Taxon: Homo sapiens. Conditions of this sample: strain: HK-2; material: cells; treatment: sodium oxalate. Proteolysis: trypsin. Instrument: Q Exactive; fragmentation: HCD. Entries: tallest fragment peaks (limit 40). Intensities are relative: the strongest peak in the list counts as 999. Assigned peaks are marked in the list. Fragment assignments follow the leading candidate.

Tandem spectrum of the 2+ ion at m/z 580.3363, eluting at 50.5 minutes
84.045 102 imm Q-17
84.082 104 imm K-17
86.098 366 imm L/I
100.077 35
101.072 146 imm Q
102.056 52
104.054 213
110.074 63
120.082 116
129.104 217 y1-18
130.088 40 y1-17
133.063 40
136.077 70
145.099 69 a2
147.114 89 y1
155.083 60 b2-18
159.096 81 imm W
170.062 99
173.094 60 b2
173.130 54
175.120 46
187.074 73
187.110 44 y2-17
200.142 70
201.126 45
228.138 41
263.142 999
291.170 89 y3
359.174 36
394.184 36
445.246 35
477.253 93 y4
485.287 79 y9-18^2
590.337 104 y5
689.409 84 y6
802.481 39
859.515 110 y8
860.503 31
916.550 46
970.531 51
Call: ATQGLVLWSGK 0.99
Theoretical neutral mass: 1158.6397 Da
Error: +15.8 ppm
Cleavages seen: 7 of 10
Precursor neutral mass: 1158.658 Da
Termini: one end was not made by the enzyme
Order taken from the database: A1-T2, G4-L5, S9-G10